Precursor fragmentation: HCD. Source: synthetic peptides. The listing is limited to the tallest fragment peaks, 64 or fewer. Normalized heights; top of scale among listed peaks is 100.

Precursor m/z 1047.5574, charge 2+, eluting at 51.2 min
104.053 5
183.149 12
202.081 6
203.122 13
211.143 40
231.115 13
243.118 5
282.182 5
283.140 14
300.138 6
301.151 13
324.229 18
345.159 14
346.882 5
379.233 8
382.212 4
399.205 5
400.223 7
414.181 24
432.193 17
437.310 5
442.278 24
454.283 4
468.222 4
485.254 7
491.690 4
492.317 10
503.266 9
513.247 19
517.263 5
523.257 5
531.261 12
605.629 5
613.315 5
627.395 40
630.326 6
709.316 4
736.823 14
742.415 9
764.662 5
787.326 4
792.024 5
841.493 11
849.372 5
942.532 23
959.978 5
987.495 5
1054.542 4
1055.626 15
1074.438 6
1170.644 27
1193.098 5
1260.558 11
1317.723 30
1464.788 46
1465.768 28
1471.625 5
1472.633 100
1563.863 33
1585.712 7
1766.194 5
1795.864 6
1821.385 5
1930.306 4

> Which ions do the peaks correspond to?
y4 at 442.28 | y6 +GK at 627.40 | y7 +D at 742.42 | y8 +V at 841.49 | y9 +T at 942.53 | y10 +I at 1055.63 | y11 +D at 1170.64 | y12 +F at 1317.72 | y13 +F at 1464.79 | y14 +V at 1563.86 | b2 +MV at 231.12 | b3 +N at 345.16 | b4 +S at 432.19 | b5 +V at 531.26 | b6 +V at 630.33 | b4-H2O at 414.18 | b5-H2O at 513.25 | a2 at 203.12 | a5 at 503.27 | internal-PL-CO at 183.15 | internal-NS at 202.08 | internal-PL at 211.14 | internal-VNS-H2O at 283.14 | internal-VNS at 301.15 | internal-VNSV at 400.22 | internal-FFDI at 523.26 | immonium M at 104.05

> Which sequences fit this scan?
{"MVNSVVFFDITVDGKPLGR": "99%"}